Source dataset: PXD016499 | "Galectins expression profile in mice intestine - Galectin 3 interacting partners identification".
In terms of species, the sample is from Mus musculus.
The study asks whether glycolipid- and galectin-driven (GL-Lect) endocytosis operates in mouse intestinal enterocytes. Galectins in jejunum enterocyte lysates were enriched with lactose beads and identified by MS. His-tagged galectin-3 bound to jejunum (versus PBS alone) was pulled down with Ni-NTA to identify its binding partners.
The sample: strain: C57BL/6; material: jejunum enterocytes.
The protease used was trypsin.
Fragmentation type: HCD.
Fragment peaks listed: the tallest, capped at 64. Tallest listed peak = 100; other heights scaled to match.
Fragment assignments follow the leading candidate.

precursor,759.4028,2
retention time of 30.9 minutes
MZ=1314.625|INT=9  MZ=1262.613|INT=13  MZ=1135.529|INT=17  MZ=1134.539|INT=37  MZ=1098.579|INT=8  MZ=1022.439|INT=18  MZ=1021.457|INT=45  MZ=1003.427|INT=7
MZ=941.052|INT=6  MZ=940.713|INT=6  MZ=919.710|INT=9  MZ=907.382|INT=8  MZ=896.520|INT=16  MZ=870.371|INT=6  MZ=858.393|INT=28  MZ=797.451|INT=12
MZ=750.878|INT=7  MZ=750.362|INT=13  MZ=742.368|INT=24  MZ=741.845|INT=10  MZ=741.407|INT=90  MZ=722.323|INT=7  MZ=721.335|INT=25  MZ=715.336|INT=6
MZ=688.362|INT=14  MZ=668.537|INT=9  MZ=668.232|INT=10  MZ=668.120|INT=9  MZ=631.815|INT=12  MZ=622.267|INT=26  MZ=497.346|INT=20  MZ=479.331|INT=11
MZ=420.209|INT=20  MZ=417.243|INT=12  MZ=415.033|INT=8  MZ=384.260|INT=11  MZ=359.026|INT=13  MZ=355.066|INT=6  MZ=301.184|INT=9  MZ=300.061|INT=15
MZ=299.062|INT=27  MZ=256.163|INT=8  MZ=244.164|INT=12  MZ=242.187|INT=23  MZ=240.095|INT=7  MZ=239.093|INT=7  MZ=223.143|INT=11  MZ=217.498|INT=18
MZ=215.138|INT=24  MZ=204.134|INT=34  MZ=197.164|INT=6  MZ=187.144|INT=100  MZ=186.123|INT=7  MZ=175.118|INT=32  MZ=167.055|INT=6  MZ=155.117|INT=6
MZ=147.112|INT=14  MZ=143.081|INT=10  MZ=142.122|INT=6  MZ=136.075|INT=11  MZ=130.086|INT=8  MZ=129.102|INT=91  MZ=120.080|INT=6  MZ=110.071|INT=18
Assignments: 147.112 = y1; 204.134 = y2; 420.209 = y4; 622.267 = y6; 721.335 = y7; 858.393 = y8; 1021.457 = y9; 1134.539 = y10; 631.815 = y11^2; 688.362 = y12^2; 143.081 = b2; 256.163 = b3; 384.260 = b4; 497.346 = b5; 1098.579 = b10; 129.102 = y1-H2O; 130.086 = y1-NH3; 186.123 = y2-H2O; 479.331 = b5-H2O; 750.878 = p-NH3^2; 110.071 = imm. H; 136.075 = imm. Y
Call: AALKLYHVSDSEGK [very strong, 99%]
Modifications: none
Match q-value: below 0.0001
Organism: Mus musculus
Order not fixed by the main ion series: S9-D10, S11-E12